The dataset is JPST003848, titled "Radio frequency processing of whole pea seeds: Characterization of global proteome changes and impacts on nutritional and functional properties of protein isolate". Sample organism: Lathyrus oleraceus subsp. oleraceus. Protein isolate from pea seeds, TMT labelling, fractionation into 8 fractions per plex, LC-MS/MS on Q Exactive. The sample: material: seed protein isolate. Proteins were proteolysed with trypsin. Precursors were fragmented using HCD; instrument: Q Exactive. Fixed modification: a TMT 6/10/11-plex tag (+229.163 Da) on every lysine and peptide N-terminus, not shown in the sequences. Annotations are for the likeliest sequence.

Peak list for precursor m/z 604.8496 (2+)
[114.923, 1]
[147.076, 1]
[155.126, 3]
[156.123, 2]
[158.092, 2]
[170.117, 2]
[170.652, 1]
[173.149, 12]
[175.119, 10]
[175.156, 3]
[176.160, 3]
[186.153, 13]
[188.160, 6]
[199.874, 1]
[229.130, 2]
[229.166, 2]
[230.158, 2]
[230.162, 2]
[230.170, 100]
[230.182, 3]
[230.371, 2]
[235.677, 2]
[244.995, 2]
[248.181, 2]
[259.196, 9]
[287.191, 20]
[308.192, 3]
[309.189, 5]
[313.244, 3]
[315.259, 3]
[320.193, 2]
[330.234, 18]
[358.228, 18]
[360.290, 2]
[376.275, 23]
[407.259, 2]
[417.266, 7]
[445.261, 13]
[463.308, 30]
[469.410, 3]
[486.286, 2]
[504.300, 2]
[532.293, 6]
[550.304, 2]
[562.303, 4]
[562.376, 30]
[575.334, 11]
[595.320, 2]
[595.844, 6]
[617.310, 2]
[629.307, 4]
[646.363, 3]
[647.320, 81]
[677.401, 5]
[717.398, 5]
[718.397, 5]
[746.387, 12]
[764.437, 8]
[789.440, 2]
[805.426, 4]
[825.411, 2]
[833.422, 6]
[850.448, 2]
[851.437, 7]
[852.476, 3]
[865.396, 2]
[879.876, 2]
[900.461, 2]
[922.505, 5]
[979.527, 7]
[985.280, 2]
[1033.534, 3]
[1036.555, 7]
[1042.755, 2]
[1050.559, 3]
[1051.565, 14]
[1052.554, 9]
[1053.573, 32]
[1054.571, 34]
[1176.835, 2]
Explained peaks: 376.28 = y1 +K; 463.31 = y2 +S; 562.38 = y3 +V; 677.40 = y4 +D; 764.44 = y5 +S; 922.51 = y7 +AS; 287.19 = b1 +G; 358.23 = b2 +A; 445.26 = b3 +S; 532.29 = b4 +S; 647.32 = b5 +D; 746.39 = b6 +V; 833.42 = b7 +S; 629.31 = b5-H2O; 259.20 = a1; 330.23 = a2; 417.27 = a3; 504.30 = a4; 718.40 = a6; 805.43 = a7; 595.84 = precursor-H2O²⁺; 230.17 = intact tag
Candidate: GASSDVSK (confident)
Mods: only the fixed ones
Calculated monoisotopic mass: 1207.6814 Da
Error: +2.7 ppm
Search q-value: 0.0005
Residues whose order the peaks leave open: none